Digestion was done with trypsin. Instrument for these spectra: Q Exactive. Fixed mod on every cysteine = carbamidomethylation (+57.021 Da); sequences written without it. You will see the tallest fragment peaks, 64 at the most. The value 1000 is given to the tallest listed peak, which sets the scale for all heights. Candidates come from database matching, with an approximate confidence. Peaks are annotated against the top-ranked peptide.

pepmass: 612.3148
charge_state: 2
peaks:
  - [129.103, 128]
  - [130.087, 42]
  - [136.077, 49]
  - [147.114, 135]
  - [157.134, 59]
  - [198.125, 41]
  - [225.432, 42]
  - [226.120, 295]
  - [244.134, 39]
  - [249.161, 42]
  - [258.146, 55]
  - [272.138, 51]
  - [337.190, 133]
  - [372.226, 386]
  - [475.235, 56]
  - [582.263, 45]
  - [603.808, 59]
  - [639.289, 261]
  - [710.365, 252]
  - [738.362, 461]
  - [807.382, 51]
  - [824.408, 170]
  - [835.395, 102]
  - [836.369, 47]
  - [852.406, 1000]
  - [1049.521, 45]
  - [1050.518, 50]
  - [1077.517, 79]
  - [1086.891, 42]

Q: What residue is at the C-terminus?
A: The residue is lysine (K).

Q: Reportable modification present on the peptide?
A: No, none.

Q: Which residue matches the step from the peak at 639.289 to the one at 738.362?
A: The gap is 99.073, which matches valine (V), residue mass 99.068.

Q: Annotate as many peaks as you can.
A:
* 129.103 = y1-18
* 130.087 = y1-17
* 136.077 = Y immonium
* 147.114 = y1
* 198.125 = internal-PQ-28
* 226.120 = internal-PQ
* 258.146 = y2-17
* 272.138 = b2
* 372.226 = y3
* 475.235 = b8(2+)
* 603.808 = p-17(2+)
* 639.289 = b5
* 710.365 = a6
* 738.362 = b6
* 824.408 = a7
* 852.406 = b7
* 1049.521 = y9-18
* 1050.518 = y9-18+i
* 1077.517 = b9

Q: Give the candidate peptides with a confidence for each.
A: RDYFGVNPQK 99%

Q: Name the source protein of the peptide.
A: Ferredoxin--nitrite reductase, chloroplastic (NIR1, Q39161), residues 374 to 383 (other genes whose proteins hold it: 5).

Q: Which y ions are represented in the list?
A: y1 and y3.

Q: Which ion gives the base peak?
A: The ion at m/z 852.406 is b7, corresponding to the first 7 residues (RDYFGVN), charge 1+.